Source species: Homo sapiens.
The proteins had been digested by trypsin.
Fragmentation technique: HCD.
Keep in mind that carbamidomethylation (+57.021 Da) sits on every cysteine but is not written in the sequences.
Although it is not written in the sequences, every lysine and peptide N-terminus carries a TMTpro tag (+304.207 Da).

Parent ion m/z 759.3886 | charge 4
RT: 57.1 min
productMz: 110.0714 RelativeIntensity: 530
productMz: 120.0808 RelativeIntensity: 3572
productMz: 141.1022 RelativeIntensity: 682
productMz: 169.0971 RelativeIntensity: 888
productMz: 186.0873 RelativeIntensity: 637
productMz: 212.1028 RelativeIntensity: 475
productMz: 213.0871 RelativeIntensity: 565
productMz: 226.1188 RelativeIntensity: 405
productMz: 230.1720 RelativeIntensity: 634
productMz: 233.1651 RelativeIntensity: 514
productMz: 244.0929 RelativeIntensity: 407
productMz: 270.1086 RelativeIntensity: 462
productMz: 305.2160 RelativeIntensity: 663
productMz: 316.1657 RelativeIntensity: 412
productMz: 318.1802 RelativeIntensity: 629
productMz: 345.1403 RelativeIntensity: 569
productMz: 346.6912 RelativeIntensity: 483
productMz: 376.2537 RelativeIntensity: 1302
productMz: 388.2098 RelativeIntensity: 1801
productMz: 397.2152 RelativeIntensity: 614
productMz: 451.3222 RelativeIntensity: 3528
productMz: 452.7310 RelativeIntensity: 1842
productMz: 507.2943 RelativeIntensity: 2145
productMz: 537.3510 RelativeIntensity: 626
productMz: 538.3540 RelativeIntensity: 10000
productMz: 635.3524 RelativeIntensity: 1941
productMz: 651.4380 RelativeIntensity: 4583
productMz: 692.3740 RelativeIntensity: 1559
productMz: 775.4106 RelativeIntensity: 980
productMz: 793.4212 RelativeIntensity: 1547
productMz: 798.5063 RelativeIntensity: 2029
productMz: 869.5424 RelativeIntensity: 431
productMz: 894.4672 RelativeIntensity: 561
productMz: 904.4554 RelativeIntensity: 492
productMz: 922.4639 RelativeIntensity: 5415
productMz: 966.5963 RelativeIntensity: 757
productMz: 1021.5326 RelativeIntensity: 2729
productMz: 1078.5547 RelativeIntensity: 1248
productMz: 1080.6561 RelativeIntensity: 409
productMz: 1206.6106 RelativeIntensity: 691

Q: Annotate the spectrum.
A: 451.32 = y1 | 538.35 = y2 | 651.44 = y3 | 798.51 = y4 | 869.54 = y5 | 966.60 = y6 | 376.25 = b1 | 507.29 = b2 | 635.35 = b3 | 692.37 = b4 | 793.42 = b5 | 922.46 = b6 | 1021.53 = b7 | 1078.55 = b8 | 1206.61 = b9 | 775.41 = b5-18 | 904.46 = b6-18 | 894.47 = a6 | 141.10 = int PA-28 | 169.10 = int PA | 186.09 = int QG | 212.10 = int GGP | 226.12 = int GPA | 244.09 = int DQ | 316.17 = int PAF | 345.14 = int QTD | 120.08 = imm(F) | 305.22 = tag ion

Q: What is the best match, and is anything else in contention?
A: AMQGTEVGQTDQTDSTGGPAFLSK 99%

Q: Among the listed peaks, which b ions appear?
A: b1, b2, b3, b4, b5, b6, b7, b8 and b9.

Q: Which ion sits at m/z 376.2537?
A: m/z 376.2537 is assigned as b1, that is, the first residue (A), charge 1+.